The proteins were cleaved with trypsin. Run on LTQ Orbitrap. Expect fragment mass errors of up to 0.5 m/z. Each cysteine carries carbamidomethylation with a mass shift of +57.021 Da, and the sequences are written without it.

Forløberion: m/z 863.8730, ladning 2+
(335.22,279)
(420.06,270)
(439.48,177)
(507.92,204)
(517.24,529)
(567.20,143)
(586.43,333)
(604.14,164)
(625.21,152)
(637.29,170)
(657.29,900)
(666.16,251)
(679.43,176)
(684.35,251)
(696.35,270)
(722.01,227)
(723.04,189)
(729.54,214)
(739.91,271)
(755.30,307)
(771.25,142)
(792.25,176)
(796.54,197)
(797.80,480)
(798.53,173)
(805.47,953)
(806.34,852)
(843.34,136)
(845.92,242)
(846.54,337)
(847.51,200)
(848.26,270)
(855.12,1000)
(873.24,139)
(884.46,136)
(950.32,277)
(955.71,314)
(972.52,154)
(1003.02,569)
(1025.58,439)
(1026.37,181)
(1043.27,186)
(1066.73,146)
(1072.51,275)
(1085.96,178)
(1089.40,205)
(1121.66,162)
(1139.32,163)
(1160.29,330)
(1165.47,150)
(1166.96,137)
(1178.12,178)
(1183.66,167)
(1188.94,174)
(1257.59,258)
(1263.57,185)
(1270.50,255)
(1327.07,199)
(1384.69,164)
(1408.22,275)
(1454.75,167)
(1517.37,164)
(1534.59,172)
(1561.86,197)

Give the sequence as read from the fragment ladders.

At charge 2+, a precursor m/z of 863.8730 gives a neutral mass of 1725.731 Da.

The y-ion series, read from the C-terminus, with a start of 19.018 (water plus a proton):
y(n) 420.06: +401.04 = an unresolved gap
y(n) 517.24: +97.18 = P
y(n) 684.35: +167.11 = an unresolved gap
y(n) 755.30: +70.95 = A
y(n) 955.71: +200.41 = a gap, perhaps A + E, or L/I + S, or T + V
y(n) 1183.66: +227.95 = a gap, perhaps D + L/I, or E + V, or M + P, or N + N
y(n) 1270.50: +86.84 = S
y(n) 1384.69: +114.19 = a gap consistent with N, or G + G
Taking the last y ion from MH+ leaves 342.05 = a gap, perhaps R + W

The b series is read from the N-terminus and starts from a proton (1.007):
b(n) 972.52: +971.51 = an unresolved gap
b(n) 1043.27: +70.75 = A

The steps fix [342.05 Da][114.19 Da]S[227.95 Da][200.41 Da]A[167.11 Da]P[401.04 Da], where a mass stands for residues that they leave open.

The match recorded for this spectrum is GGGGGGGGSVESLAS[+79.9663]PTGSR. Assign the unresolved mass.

The gap of 342.05 is GGGGGG, calculated 342.129.
The gap of 114.19 is GG, calculated 114.043.
The gap of 227.95 is VE, calculated 228.111.
The gap of 200.41 is SL, calculated 200.116.
The gap of 167.11 is S[+79.9663], calculated 166.998.
The gap of 401.04 is TGSR, calculated 401.202.
The peptide's calculated mass is 1725.732 Da.

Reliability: secure
Assigned peaks:
420.06: y4
517.24: y5
684.35: y6
755.30: y7
955.71: y9
1183.66: y11
1270.50: y12
1384.69: y14
972.52: b13
1043.27: b14
586.43: y6-H3PO4
666.16: y6-H2O
657.29: y7-H3PO4
1165.47: y11-H2O
729.54: y17-H3PO4²⁺
625.21: b10-H2O
1025.58: b14-H2O
1454.75: b19-H3PO4
1534.59: b19-H2O
855.12: p-H2O²⁺